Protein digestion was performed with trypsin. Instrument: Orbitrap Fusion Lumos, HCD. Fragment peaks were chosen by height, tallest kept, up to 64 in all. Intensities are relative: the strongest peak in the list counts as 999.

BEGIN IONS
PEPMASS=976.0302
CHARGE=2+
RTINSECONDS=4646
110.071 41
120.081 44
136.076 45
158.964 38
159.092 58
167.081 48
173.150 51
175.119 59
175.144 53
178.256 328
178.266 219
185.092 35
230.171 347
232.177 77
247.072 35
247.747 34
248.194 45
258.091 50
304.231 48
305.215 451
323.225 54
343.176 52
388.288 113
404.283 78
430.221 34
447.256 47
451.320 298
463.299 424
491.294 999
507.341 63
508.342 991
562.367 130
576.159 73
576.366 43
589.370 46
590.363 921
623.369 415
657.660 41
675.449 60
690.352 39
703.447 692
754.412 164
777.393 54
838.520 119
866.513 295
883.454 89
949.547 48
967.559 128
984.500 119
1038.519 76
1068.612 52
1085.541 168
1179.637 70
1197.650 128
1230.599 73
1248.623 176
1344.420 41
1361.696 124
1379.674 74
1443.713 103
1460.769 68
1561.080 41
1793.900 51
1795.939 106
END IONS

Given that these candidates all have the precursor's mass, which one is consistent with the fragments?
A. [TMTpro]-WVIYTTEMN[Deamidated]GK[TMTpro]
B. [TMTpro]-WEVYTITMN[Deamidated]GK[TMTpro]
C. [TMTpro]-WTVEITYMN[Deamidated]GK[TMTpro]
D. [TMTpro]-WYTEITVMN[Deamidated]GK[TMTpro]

A fits best.

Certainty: very strong, 99%
Assignments: {"b1": 491.29, "y2": 508.34, "b2": 590.36, "b3": 703.45, "tag ion": 305.22, "a1": 463.30, "y3": 623.37, "y1": 451.32, "b4": 866.51, "y8": 1248.62, "y7": 1085.54, "y4": 754.41, "a2": 562.37, "b7": 1197.65, "b5": 967.56, "y9": 1361.70, "y6": 984.50, "a4": 838.52, "b9": 1443.71, "y5": 883.45, "y8-H2O": 1230.60, "b7-H2O": 1179.64, "y10": 1460.77, "a3": 675.45, "Imm-W": 159.09, "b6": 1068.61, "b5-H2O": 949.55, "Imm-Y": 136.08}